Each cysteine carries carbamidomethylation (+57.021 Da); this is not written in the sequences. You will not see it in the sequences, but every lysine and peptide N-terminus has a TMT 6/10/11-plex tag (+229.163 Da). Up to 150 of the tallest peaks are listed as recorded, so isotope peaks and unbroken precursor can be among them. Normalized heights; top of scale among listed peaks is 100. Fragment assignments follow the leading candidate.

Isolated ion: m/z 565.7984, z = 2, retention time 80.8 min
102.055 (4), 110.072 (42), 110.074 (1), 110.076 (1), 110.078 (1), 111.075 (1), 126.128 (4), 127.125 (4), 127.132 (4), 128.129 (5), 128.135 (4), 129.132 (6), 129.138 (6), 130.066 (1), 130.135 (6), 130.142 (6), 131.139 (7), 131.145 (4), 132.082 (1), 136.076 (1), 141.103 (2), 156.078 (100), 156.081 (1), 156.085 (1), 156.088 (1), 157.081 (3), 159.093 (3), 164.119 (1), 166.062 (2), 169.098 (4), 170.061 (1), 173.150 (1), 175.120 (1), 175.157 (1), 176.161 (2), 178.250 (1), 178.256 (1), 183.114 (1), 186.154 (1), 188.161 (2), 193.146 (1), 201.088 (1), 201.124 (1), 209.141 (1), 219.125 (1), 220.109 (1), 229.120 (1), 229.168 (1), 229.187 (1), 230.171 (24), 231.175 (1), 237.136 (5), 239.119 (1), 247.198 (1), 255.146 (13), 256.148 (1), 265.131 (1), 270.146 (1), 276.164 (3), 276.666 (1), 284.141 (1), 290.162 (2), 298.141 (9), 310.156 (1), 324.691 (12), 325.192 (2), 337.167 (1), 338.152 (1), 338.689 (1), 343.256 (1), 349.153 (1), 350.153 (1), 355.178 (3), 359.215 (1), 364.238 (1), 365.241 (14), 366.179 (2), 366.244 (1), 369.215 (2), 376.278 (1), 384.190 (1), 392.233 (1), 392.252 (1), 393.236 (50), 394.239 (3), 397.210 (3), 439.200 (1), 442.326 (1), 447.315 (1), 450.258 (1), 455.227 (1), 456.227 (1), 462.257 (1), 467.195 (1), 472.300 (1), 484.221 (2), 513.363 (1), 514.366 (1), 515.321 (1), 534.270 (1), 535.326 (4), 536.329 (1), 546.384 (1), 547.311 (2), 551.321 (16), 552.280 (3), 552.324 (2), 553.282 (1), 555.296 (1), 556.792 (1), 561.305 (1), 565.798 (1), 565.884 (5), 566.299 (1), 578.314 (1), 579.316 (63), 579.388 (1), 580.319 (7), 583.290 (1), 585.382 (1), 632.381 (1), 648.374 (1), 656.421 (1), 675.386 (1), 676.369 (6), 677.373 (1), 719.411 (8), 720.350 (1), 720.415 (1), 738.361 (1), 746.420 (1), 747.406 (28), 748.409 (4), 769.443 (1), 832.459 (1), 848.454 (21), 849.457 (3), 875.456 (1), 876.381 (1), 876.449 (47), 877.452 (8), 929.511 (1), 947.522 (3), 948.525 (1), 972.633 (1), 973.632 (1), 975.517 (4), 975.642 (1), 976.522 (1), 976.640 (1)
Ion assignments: 102.055 E immonium, 110.072 H immonium, 126.128 tag reporter, 127.125 tag reporter, 127.132 tag reporter, 128.129 tag reporter, 128.135 tag reporter, 129.132 tag reporter, 129.138 tag reporter, 130.135 tag reporter, 130.142 tag reporter, 131.139 tag reporter, 131.145 tag reporter, 136.076 Y immonium, 141.103 PA-CO internal, 156.078 y1, 159.093 W immonium, 169.098 PA internal, 201.088 AE internal, 201.124 EV-CO internal, 229.120 EV internal, 230.171 intact tag, 231.175 intact tag isotope, 237.136 y2-H2O, 255.146 y2, 256.148 y2 isotope, 284.141 WP internal, 298.141 PAE internal, 355.178 WPA internal, 365.241 a1, 366.179 y3-H2O, 366.244 a1 isotope, 384.190 y3, 393.236 b1, 394.239 b1 isotope, 397.210 PAEV internal, 455.227 y4, 484.221 WPAE internal, 534.270 y5-H2O, 551.321 a2, 552.280 y5, 552.324 a2 isotope, 553.282 y5 isotope, 556.792 parent-H2O++, 561.305 b2-H2O, 565.798 parent++, 566.299 parent++ isotope, 579.316 b2, 580.319 b2 isotope, 648.374 a3, 676.369 b3, 677.373 b3 isotope, 719.411 a4, 720.350 y6-H2O, 720.415 a4 isotope, 738.361 y6, 747.406 b4, 748.409 b4 isotope, 848.454 a5, 849.457 a5 isotope, 876.449 b5, 877.452 b5 isotope, 947.522 a6, 948.525 a6 isotope, 975.517 b6, 976.522 b6 isotope
First choice: YWPAEVH
Confidence: 0.99
Close rivals: none
Modified residues: only the fixed ones | Theoretical neutral mass: 1129.5759 Da | Precursor error: +5.6 ppm | Explained intensity: 87% | Protein: Methionine--tRNA ligase (metG, B8FY31) | Protein positions: 247-253 | Protein's organism: Desulfitobacterium hafniense | Observed mass: 1129.582 Da | Cleavage: one end was not made by the enzyme

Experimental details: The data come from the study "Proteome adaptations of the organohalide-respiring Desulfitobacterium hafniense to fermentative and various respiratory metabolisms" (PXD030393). Species: Desulfitobacterium hafniense DCB-2. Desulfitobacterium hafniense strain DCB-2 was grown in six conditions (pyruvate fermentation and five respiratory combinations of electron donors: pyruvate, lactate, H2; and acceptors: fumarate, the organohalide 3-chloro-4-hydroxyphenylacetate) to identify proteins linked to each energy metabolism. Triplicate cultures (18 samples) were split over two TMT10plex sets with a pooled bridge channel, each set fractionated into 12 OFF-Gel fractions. Conditions of this sample: strain: DCB-2; material: cells; extract: OFF-Gel peptide fraction; fraction: 05. Protease for the digest: trypsin. Data were collected with HCD fragmentation on Orbitrap Fusion Lumos.